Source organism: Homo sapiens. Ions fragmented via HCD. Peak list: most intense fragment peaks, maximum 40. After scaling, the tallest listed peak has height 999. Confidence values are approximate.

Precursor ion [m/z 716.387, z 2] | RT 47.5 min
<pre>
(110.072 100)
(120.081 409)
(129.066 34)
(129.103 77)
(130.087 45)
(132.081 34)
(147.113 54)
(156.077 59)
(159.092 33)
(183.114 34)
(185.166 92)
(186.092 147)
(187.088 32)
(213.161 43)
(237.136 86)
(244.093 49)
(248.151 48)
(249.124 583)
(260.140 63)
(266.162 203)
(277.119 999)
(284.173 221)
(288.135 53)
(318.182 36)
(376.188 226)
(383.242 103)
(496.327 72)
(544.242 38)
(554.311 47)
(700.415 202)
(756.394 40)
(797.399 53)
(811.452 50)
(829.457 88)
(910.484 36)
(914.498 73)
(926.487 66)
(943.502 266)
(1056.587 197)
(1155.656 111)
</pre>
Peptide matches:
  FEVLNEGFLVHK: near certain
PTMs: none; Molecular formula: C68H102N16O18; Protein: Beta-1,4-glucuronyltransferase 1 (B4GAT1, O43505); Protein positions: 363-374; Taxon: Homo sapiens; Measured neutral mass: 1430.759 Da; Order not fixed by the main ion series: F1-E2, G7-F8
Peak annotations:
| m/z | ion |
|---|---|
| 277.119 | b2 |
| 249.124 | a2 |
| 120.081 | imm F |
| 943.502 | y8 |
| 376.188 | b3 |
| 284.173 | y2 |
| 266.162 | y2-18 |
| 700.415 | y6 |
| 1056.587 | y9 |
| 1155.656 | y10 |
| 383.242 | y3 |
| 110.072 | imm H |
| 185.166 | internal-VL-28 |
| 829.457 | y7 |
| 237.136 | internal-VH |
| 129.103 | y1-18 |
| 496.327 | y4 |
| 147.113 | y1 |
| 811.452 | y7-18 |
| 244.093 | internal-NE |
| 130.087 | y1-17 |
| 213.161 | internal-VL |
| 318.182 | internal-GFL |